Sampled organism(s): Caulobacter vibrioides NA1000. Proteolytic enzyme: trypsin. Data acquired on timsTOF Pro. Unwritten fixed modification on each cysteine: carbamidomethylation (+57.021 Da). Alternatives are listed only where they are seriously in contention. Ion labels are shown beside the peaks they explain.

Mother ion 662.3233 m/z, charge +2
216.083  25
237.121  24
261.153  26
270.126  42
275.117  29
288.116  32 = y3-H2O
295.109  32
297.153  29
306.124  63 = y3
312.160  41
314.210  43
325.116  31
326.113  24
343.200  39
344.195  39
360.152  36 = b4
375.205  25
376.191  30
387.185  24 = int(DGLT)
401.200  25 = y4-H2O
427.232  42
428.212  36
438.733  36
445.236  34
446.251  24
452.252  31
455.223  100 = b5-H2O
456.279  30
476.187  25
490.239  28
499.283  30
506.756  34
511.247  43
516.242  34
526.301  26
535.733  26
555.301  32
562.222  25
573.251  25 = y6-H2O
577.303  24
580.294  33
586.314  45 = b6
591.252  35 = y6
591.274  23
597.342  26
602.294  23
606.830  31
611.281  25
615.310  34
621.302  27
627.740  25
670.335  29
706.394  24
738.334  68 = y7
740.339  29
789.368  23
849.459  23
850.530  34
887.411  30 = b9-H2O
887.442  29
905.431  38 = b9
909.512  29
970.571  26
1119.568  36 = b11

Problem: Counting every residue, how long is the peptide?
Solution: It contains 13 residues.

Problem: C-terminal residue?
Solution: Residue: glutamate (E).

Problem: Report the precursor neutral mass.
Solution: From (m/z − 1.00728) × 2 we get 1322.632 Da.

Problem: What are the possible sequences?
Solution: SGQSILFDGLTGE, probability 99%

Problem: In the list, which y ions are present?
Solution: y3, y6 and y7.

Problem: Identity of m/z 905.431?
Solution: m/z 905.431: b9, the first 9 residues (SGQSILFDG), charge 1+.